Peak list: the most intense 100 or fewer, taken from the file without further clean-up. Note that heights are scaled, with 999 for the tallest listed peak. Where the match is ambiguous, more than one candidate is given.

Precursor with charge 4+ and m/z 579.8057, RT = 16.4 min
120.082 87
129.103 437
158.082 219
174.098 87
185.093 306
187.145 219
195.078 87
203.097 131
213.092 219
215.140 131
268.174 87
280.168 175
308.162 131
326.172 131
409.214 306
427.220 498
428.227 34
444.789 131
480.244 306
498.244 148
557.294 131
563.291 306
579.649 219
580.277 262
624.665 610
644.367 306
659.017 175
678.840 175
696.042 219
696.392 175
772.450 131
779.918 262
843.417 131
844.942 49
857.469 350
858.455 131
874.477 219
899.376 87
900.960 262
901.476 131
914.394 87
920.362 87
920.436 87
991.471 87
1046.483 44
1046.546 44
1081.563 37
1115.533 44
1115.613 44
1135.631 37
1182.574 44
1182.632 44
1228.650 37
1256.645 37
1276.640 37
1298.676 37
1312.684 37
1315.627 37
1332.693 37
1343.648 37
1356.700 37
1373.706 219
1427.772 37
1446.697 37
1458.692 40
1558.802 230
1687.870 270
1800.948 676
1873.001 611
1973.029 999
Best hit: ETLTALEGKQDEQTKINIER [90%]
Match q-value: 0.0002
Order not fixed by the main ion series: E1-T2, G8-K9, Q10-E12, Q13-K15, I16-R20
Annotation: 187.145: internal-TL-CO, 215.140: internal-TL, 326.172: b3-H2O, 427.220: b4-H2O, 428.227: b4-H2O isotope, 557.294: y9-NH3^2, 563.291: y14^3, 624.665: y16^3, 644.367: y5, 678.840: y11-NH3^2, 696.042: y18^3, 779.918: y13^2, 900.960: y15^2, 1315.627: b12, 1356.700: y11-NH3, 1373.706: y11, 1558.802: y13, 1687.870: y14, 1800.948: y15, 1973.029: y17

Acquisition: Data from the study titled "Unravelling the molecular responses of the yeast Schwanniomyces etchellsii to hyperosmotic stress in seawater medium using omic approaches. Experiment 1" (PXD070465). The digesting enzyme was trypsin. Measured on TripleTOF 6600+.